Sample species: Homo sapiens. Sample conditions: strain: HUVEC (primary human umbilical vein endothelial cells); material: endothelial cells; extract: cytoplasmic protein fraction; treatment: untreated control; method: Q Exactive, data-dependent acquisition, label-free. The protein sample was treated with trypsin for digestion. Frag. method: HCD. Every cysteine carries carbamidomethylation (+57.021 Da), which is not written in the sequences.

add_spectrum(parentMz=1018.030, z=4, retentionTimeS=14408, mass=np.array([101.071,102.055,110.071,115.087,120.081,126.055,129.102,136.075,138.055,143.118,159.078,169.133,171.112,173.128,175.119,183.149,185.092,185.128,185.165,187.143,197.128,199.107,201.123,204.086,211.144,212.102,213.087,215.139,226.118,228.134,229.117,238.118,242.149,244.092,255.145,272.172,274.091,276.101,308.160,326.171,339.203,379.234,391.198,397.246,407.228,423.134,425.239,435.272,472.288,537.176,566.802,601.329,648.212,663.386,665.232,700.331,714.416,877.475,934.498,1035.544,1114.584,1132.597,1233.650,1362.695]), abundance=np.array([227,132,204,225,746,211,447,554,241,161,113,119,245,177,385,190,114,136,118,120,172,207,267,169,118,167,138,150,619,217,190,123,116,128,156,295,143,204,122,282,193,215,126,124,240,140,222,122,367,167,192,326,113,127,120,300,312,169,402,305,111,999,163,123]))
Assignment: QLTVQM(ox)MQNPQILAALQERLDGLVETPTGYIESLPR [80%] or QLTVQMM(ox)QNPQILAALQERLDGLVETPTGYIESLPR [5%]
Source protein: Nucleosome assembly protein 1-like 1 (NAP1L1, P55209)
Position in protein: 37-72
Neutral mass: 4068.091 Da
Peak assignments (top candidate):
101.071 → a1
102.055 → imm(E)
136.075 → imm(Y)
143.118 → internal-GL-CO
159.078 → internal-TG
171.112 → internal-GL
173.128 → internal-TV-CO
175.119 → y1
183.149 → internal-LP-CO
185.128 → internal-LA
187.143 → internal-LT-CO
197.128 → internal-LT-H2O
199.107 → internal-TP
201.123 → internal-TV
211.144 → internal-LP
212.102 → internal-NP
215.139 → internal-LT
226.118 → internal-PQ
228.134 → y4-NH3²⁺
229.117 → internal-LD
242.149 → b2
255.145 → y2-NH3
272.172 → y2
276.101 → internal-QM(ox)
326.171 → b3-NH3
339.203 → internal-PQI
425.239 → b4-NH3
472.288 → y4
566.802 → y10²⁺
601.329 → y5
700.331 → b6-NH3
714.416 → y6
877.475 → y7
934.498 → y8
1035.544 → y9
1114.584 → y10-H2O
1132.597 → y10
1233.650 → y11
1362.695 → y12